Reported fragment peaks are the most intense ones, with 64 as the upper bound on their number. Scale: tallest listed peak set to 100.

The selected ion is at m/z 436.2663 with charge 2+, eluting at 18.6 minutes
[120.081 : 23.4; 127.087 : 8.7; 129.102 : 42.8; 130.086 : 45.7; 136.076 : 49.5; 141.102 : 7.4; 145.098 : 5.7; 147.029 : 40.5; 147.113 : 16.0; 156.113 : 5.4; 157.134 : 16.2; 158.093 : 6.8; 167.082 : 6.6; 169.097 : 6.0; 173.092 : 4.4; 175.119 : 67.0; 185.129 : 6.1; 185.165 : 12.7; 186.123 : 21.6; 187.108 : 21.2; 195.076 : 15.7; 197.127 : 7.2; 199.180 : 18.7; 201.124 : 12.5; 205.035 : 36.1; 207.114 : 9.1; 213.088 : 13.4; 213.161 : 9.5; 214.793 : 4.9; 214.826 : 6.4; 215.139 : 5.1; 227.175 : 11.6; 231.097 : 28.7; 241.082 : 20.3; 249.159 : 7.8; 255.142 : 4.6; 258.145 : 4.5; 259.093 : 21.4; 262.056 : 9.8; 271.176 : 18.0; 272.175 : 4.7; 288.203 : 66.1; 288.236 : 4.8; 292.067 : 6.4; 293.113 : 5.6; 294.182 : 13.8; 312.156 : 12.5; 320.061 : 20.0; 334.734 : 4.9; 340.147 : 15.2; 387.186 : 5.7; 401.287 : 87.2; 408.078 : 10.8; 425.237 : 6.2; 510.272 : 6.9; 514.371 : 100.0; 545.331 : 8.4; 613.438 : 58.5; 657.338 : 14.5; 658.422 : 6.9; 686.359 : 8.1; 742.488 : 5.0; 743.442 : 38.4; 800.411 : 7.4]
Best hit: EEVLILR
Estimated confidence: 0.99
Mods: none
Cleavages seen: 6 of 6
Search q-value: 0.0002
Observed mass: 870.518 Da
Stretches of unproven order: none
Assigned peaks:
514.371  y4
401.287  y3
175.119  y1
288.203  y2
613.438  y5
231.097  a2
259.093  b2
241.082  b2-H2O
199.180  internal LI-CO
271.176  y2-NH3
340.147  b3-H2O
185.165  internal VL-CO
227.175  internal LI
213.161  internal VL
158.093  y1-NH3
742.488  y6

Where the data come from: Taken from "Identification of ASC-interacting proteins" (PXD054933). Source species: Mus musculus. Sample details: material: bone marrow-derived macrophages; genotype: wild type; treatment: LPS plus ATP; dose: LPS 500 ng/mL, ATP 5 mM; extract: anti-ASC immunoprecipitation. enzyme=trypsin. Instrument = Q Exactive HF; fragmentation = HCD.